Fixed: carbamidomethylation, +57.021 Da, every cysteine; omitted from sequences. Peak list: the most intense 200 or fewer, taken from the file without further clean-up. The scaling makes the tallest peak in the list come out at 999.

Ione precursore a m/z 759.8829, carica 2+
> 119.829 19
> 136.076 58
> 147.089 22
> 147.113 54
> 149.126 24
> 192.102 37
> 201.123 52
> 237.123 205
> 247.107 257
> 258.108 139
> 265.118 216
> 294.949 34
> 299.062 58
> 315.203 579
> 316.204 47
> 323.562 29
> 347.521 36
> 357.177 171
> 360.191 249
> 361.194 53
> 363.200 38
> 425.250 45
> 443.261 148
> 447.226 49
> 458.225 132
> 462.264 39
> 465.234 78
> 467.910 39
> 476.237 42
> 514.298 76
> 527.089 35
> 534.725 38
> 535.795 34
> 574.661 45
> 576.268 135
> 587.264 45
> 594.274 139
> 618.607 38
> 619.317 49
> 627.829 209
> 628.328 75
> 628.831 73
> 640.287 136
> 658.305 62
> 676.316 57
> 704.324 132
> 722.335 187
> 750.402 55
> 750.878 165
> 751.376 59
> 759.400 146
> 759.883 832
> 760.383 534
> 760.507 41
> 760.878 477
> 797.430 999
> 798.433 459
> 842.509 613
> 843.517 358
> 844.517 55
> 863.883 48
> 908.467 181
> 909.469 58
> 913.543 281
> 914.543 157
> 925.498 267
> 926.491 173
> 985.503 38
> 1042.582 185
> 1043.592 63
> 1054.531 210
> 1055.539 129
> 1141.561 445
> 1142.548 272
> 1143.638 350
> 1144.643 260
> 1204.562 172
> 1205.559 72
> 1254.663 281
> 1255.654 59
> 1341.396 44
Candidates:
#1 YTLSQ(+0.98)QPWAQPAK, confident, 99%
Mods: deamidation on Q5 | Precursor mass error: -0.1 ppm | Matched intensity: 63% | From protein: Conserved oligomeric Golgi complex subunit 3 (COG3, Q96JB2) | Location: 733-745
Annotation:
136.076 → Imm-Y
147.113 → y1+
201.123 → y2-NH3+
237.123 → a2+
247.107 → b2-H2O+
258.108 → int Q(+0.98)Q
265.118 → b2+
315.203 → y3+
316.204 → y3+ iso1
360.191 → b3-H2O+
361.194 → b3-H2O+ iso1
425.250 → y4-H2O+
443.261 → y4+
447.226 → b4-H2O+
458.225 → int LSQ(+0.98)Q
465.234 → b4+
514.298 → y5+
576.268 → b5-H2O+
594.274 → b5+
619.317 → y11-NH3++
627.829 → y11++
628.328 → y11++ iso1
628.831 → y11++ iso2
704.324 → b6-H2O+
722.335 → b6+
750.878 → precursor-H2O++
751.376 → precursor-H2O++ iso1
759.883 → precursor++
760.383 → precursor++ iso1
760.878 → precursor++ iso2
797.430 → y7+
798.433 → y7+ iso1
908.467 → y8-NH3+
909.469 → y8-NH3+ iso1
1054.531 → y9+
1055.539 → y9+ iso1
1141.561 → y10+
1204.562 → b10+
1205.559 → b10+ iso1

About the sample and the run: The sample was obtained from Homo sapiens. The enzyme used for digestion was trypsin. The fragments were produced by HCD.